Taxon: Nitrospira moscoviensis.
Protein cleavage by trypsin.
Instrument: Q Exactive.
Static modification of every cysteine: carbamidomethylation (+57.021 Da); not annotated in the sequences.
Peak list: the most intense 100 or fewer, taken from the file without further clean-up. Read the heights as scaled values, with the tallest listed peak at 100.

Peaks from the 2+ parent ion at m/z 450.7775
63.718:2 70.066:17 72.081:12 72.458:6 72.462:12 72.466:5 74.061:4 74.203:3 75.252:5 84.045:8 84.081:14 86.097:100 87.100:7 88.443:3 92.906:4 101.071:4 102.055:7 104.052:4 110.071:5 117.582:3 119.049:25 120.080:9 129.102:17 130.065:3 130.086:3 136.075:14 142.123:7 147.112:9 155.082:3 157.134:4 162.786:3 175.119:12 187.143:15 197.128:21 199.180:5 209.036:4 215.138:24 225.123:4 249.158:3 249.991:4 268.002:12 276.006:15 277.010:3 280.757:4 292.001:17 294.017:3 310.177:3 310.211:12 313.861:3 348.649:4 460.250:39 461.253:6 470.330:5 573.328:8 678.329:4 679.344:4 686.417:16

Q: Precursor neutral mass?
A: Mass (neutral) 899.540 Da, computed as (m/z − 1.00728) × 2.

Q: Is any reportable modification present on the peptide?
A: No, none to report.

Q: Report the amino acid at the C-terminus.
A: That is arginine (R).

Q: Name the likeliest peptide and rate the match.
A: LTLLPTSR
Reliability: 0.98

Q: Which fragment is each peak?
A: 175.12 y1, 460.25 y4, 573.33 y5, 686.42 y6, 215.14 b2, 197.13 b2-H2O, 310.21 b3-H2O, 187.14 a2, 70.07 imm. P, 74.06 imm. T, 86.10 imm. L/I, 87.10 imm. L/I M+1, 461.25 y4 M+1